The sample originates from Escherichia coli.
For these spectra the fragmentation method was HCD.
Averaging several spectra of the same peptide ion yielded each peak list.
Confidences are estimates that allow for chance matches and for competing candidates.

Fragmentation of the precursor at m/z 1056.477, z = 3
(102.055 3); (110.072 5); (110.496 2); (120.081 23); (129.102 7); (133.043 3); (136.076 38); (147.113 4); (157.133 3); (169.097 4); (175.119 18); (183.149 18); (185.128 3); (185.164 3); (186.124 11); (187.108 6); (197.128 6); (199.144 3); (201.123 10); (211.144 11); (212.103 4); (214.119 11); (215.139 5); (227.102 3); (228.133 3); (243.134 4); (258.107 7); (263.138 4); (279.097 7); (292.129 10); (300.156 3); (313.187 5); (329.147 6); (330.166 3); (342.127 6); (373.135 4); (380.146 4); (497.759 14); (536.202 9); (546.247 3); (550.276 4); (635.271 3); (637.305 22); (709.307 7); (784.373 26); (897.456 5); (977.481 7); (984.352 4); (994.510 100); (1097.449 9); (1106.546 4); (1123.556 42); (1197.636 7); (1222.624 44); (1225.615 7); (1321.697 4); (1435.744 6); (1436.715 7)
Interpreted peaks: 175.119 is y1 +R; 550.276 is y5; 637.305 is y6 +S; 784.373 is y7 +F; 897.456 is y8 +L; 994.510 is y9 +P; 497.759 is y9^2+; 1123.556 is y10 +E; 1222.624 is y11 +V; 1321.697 is y12 +V; 1436.715 is y13 +N(+0.98); 279.097 is b2 +YD; 380.146 is b3 +T; 709.307 is b6 +SEL; 984.352 is b8 +C(+57.02)D; 1097.449 is b9 +I; 977.481 is y9-NH3; 183.149 is PL-CO internal; 199.144 is VV internal; 211.144 is PL internal; 215.139 is EL-CO internal; 227.102 is EP internal; 243.134 is EL internal; 258.107 is QE internal; 292.129 is YQ internal; 330.166 is SEL internal; 373.135 is QED internal; 536.202 is YQED internal; 102.055 is imm(E); 120.081 is imm(F); 133.043 is imm(C(cam)); 136.076 is imm(Y)
Peptide call: YDTSELC(+57.02)DIYQEDVN(+0.98)VVEPLFSNFGGR, probability 0.90 / YDTSELC(+57.02)DIYQ(+0.98)EDVNVVEPLFSNFGGR, probability 0.05
Modifications: carbamidomethylation on C7 and deamidation on N15
Explained intensity: 78%
Protein match: Regulator of ribonuclease activity A (rraA, P0A8R0)
Location: 3-29
Protein's organism: Escherichia coli